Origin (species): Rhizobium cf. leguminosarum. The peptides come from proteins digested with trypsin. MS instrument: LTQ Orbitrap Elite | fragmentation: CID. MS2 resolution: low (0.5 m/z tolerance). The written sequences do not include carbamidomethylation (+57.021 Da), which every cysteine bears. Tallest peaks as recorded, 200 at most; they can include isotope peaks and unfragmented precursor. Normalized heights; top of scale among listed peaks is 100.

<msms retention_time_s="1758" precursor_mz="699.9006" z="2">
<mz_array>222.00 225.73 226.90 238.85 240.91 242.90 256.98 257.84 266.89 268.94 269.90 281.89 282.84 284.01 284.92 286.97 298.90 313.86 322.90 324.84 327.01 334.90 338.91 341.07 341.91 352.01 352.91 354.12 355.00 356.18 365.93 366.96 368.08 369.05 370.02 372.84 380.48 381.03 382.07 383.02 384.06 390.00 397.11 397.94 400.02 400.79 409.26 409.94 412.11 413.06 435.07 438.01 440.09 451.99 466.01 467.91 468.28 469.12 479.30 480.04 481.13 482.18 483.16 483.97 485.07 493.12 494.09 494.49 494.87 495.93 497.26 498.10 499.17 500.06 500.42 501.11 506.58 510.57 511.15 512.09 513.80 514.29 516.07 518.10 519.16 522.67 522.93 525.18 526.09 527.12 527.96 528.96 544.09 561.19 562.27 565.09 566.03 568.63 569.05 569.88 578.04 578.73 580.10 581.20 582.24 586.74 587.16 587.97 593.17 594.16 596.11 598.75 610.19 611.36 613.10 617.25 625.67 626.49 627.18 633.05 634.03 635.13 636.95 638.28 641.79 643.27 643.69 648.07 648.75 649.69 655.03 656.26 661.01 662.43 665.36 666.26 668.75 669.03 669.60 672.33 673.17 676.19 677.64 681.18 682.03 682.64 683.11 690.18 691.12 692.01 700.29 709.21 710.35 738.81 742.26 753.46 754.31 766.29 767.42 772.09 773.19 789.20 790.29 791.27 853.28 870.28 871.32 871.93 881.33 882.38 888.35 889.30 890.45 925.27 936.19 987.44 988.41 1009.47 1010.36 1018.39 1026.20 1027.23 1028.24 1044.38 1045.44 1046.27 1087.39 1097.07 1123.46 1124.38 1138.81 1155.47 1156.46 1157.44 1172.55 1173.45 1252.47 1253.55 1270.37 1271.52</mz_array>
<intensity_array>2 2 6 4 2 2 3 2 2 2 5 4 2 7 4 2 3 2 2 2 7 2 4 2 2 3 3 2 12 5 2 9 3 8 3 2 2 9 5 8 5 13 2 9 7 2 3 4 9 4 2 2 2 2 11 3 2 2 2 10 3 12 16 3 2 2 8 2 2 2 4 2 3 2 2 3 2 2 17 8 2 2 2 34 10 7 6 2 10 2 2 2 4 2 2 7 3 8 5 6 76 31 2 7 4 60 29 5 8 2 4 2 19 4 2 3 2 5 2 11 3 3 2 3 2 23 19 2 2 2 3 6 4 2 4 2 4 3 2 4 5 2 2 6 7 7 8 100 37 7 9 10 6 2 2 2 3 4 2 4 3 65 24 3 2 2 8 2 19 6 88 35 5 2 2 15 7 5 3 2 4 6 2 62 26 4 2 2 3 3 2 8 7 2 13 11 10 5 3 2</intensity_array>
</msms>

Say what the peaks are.
690.18 -> y6; 888.35 -> y8; 789.20 -> y7; 1044.38 -> y10; 586.74 -> y11(2+); 889.30 -> y8 isotope; 518.10 -> y4; 1045.44 -> y10 isotope; 790.29 -> y7 isotope; 643.27 -> y12(2+); 610.19 -> b6; 881.33 -> b9; 511.15 -> b5; 483.16 -> a5; 987.44 -> y9; 390.00 -> y3; 1172.55 -> y11; 355.00 -> b3; 1173.45 -> y11 isotope; 633.05 -> y5; 519.16 -> y4 isotope; 1252.47 -> b12; 709.21 -> b7; 412.11 -> b4; 593.17 -> b6-17; 871.32 -> y8-17; 1155.47 -> y11-17; 1156.46 -> y11-17 isotope; 988.41 -> y9 isotope; 882.38 -> b9 isotope; 673.17 -> y6-17; 1009.47 -> b10; 1253.55 -> b12 isotope; 766.29 -> b8; 611.36 -> b6 isotope; 1123.46 -> b11; 501.11 -> y4-17; 1010.36 -> b10 isotope; 634.03 -> y5 isotope; 1124.38 -> b11 isotope; 870.28 -> y8-18; 594.16 -> b6-17 isotope; 767.42 -> b8 isotope

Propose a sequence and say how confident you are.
{"ILQGVVVGDKNEK": "very high"}